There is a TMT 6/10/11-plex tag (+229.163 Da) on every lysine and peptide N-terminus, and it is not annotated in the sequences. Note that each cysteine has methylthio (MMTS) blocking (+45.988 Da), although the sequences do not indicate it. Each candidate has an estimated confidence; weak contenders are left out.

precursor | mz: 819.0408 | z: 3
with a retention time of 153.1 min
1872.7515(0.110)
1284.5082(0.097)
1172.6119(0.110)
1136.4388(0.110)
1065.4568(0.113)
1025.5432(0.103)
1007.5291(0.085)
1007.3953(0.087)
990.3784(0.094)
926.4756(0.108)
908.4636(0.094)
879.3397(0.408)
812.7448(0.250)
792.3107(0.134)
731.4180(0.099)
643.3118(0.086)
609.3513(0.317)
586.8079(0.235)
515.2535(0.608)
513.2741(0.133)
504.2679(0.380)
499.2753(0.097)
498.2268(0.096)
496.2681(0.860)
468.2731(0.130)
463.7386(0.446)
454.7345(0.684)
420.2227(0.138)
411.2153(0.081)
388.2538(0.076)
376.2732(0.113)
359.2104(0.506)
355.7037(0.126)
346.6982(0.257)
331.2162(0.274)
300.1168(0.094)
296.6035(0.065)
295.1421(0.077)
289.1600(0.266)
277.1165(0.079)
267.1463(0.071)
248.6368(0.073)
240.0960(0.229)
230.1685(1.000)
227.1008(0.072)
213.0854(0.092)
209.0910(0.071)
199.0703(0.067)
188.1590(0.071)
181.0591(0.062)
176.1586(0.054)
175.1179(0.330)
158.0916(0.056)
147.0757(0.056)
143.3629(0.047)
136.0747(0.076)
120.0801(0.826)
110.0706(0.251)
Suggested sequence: EHLTESVFFEQSCQPENR
Probability: 99%
Other possibilities: none found
Formula: C102[13C]4H160N27[15N]O35S2
Calculated mass: 2454.1147 Da
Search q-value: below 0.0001
Precursor neutral mass: 2454.101 Da
Order not fixed by the main ion series: P15-E16
Fragment matches:
H immonium 110.0706
F immonium 120.0801
y1-17 158.0916
y1 175.1179
PE-18 internal 209.0910
PE internal 227.1008
cleaved tag 230.1685
b2^2 248.6368
FF-28 internal 267.1463
FE internal 277.1165
y2 289.1600
FF internal 295.1421
a1 331.2162
b4-18^2 346.6982
b4^2 355.7037
b1 359.2104
b5-18^2 411.2153
b5^2 420.2227
b6-18^2 454.7345
b6^2 463.7386
a2 468.2731
b2 496.2681
y4-17 498.2268
b7-18^2 504.2679
b7^2 513.2741
y4 515.2535
b8^2 586.8079
b3 609.3513
y5 643.3118
y6 792.3107
y7 879.3397
b6-18 908.4636
b6 926.4756
y8-17 990.3784
y8 1007.3953
b7-18 1007.5291
b7 1025.5432
y9 1136.4388
b8 1172.6119

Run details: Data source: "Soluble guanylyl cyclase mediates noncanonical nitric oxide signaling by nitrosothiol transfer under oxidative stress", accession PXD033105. Organisms in this study: Mus musculus and Rattus norvegicus. For digestion, trypsin was used. The data come from Q Exactive HF.